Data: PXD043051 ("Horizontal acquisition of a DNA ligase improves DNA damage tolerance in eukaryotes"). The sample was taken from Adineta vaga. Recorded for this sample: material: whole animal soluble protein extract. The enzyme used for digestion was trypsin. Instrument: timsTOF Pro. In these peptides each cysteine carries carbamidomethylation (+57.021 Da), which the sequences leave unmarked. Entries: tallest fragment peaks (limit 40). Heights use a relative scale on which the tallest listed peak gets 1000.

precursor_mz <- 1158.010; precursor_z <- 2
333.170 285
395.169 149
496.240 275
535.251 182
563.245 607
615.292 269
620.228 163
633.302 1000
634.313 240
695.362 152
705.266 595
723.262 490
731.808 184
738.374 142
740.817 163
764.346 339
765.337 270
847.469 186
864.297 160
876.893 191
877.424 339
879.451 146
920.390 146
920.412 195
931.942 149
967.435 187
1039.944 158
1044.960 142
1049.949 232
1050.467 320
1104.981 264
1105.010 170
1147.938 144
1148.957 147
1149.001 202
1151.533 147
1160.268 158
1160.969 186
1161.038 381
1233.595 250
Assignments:
mz,ion
333.170,y3
496.240,y4
633.302,y5
764.346,y6
877.424,y7
1233.595,y10
876.893,y14++
920.412,y15++
563.245,b5
723.262,b6
615.292,y5-H2O
1039.944,y17-H2O++
705.266,b6-H2O
535.251,a5
1149.001,parent-H2O++
First choice: AFQESCPFDQDILMHYEGK (confidence 0.99)
Chemical formula: C102H147N25O33S2; Calculated monoisotopic mass: 2314.0035 Da; Share of listed intensity explained: 53%; Cleavages seen: 9 of 18; Order taken from the database: A1-E4, P7-D9, Q10-I12, E17-K19